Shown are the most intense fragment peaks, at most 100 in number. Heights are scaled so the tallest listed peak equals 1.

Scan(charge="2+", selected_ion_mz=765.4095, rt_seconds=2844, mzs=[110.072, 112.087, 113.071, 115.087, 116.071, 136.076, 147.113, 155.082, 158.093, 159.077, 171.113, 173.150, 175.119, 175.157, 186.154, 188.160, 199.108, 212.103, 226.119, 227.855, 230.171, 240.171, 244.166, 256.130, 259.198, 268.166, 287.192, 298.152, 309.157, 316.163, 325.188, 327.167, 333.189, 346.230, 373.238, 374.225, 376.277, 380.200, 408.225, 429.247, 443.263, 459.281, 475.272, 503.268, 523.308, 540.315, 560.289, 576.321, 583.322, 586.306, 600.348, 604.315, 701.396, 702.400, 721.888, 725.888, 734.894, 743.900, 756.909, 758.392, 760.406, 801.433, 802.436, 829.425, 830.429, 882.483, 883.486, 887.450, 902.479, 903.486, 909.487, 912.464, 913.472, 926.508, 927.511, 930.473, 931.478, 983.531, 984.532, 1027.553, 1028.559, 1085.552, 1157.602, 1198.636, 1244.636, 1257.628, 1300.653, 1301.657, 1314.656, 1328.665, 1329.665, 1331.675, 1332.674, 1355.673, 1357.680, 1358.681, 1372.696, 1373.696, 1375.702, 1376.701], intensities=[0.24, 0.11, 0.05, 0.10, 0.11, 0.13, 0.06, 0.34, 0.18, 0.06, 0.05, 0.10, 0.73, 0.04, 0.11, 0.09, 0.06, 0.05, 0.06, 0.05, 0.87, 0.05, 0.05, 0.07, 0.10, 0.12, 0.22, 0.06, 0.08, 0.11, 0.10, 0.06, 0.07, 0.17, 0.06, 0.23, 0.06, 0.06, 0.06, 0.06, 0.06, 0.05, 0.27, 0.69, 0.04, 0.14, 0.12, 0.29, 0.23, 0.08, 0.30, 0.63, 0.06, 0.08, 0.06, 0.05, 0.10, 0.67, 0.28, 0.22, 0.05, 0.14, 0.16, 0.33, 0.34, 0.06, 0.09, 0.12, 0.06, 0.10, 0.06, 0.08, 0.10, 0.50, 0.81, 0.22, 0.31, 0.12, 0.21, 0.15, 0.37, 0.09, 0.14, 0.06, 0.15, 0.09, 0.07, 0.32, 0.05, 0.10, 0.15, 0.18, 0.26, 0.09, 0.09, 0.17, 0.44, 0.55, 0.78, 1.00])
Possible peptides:
1. (+229.16)-GSETPGATPGLGTR: 0.99
Elemental formula: C61[13C]4H109N18[15N]O23
Calculated mass: 1528.8048 Da
Error: -0.2 ppm
Matched intensity: 42%
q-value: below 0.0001
Observed mass: 1528.804 Da
Residues whose order the peaks leave open: P5-G6, P9-L11, G12-T13
Assigned peaks: 230.171 intact tag; 175.119 y1; 503.268 b3; 604.315 b4; 926.508 y10; 830.429 b7 isotope; 829.425 b7; 600.348 y6; 576.321 a4; 475.272 a3; 583.322 y6-NH3; 374.225 b2; 930.473 b8; 758.392 b6; 287.192 b1; 158.093 y1-NH3; 346.230 a2; 1027.553 y11; 801.433 a7; 268.166 PGL internal; 112.087 imm. R-NH3; 316.163 y3-NH3; 259.198 a1; 913.472 b8-H2O isotope; 325.188 PGLG internal; 912.464 b8-H2O; 586.306 b4-H2O; 333.189 y3; 256.130 TPG internal; 226.119 PGA internal; 909.487 y10-NH3; 429.247 y4-NH3; 701.396 y7; 327.167 TPGA internal; 902.479 a8

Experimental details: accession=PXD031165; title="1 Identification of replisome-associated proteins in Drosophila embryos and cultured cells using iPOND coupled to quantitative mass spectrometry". Species sampled: Drosophila melanogaster. The sample: extract: iPOND streptavidin pull-down of EdU-labelled nascent chromatin; multiplexed conditions: EdU pulse and thymidine chase replicates. Protein digestion was performed with trypsin. Acquired with HCD fragmentation.